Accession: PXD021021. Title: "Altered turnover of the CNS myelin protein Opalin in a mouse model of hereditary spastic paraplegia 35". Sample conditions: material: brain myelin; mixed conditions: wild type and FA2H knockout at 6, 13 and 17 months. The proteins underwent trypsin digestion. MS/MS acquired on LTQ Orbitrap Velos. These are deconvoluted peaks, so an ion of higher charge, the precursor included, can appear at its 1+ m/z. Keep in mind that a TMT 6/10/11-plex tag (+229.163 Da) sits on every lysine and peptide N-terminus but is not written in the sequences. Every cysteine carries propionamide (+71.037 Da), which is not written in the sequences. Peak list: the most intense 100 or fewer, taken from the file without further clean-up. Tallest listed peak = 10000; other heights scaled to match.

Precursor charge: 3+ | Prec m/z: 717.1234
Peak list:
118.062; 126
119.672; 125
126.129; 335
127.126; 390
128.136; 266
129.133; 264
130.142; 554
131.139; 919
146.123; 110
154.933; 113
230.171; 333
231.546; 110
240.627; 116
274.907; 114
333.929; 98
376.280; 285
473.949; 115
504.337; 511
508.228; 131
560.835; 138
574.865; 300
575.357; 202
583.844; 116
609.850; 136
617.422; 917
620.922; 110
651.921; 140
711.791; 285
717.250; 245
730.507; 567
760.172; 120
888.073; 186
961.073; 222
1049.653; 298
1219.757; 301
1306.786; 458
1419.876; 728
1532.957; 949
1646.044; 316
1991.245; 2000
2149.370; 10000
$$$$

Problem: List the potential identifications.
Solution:
* YGKLEVASLLLQK 0.99

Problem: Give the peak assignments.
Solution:
2149.370,prec
1532.957,b10
131.139,reporter ion
617.422,y3
1419.876,b9
730.507,y4
130.142,reporter ion
504.337,y2
1306.786,b8
127.126,reporter ion
126.129,reporter ion
230.171,cleaved tag
1646.044,b11
1219.757,b7
574.865,b6^2+
1049.653,b5
376.280,y1
128.136,reporter ion
129.133,reporter ion

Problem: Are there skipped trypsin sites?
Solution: 1 in total, after K3.